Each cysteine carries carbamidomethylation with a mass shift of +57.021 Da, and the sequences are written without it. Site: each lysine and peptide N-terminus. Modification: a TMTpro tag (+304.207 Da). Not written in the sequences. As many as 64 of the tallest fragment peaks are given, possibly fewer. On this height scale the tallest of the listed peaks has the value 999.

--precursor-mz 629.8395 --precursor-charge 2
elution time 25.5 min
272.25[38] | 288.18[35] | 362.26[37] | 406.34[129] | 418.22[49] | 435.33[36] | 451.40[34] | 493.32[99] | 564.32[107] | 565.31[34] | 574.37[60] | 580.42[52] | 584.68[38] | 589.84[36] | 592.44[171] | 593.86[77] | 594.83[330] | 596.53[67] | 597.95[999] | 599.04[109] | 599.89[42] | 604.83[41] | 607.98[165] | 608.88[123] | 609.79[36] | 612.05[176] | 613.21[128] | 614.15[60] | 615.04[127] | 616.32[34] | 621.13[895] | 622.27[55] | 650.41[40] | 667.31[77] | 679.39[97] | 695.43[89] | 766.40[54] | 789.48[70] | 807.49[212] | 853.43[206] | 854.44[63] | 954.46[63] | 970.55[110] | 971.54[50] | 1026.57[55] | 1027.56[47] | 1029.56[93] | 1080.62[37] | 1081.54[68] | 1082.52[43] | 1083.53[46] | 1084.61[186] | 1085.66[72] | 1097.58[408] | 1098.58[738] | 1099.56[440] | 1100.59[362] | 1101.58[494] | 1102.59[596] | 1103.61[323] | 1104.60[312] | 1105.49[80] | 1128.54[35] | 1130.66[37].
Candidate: TSVSQYNR (99%)
Molecular formula: C47[13C]7H88N14[15N]2O18 | Precursor mass error: +0.5 ppm | Explained intensity: 28% | Observed mass: 1257.664 Da | Order not fixed by the main ion series: none
Fragment matches: 272.25 = y2-NH3+ | 406.34 = b1+ | 435.33 = y3-NH3+ | 493.32 = b2+ | 564.32 = a3+ | 574.37 = b3-H2O+ | 580.42 = y4+ | 592.44 = b3+ | 621.13 = precursor-H2O++ | 650.41 = y5-NH3+ | 667.31 = y5+ | 679.39 = b4+ | 766.40 = y6+ | 789.48 = b5-H2O+ | 807.49 = b5+ | 853.43 = y7+ | 854.44 = y7+ 13C | 970.55 = b6+ | 971.54 = b6+ 13C | 1084.61 = b7+ | 1085.66 = b7+ 13C

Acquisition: Sample source (organism): Rattus norvegicus. Protein cleavage by trypsin. How were the spectra acquired? On Orbitrap Fusion Lumos, using CID. The fragment scans are low resolution (about ±0.5 m/z).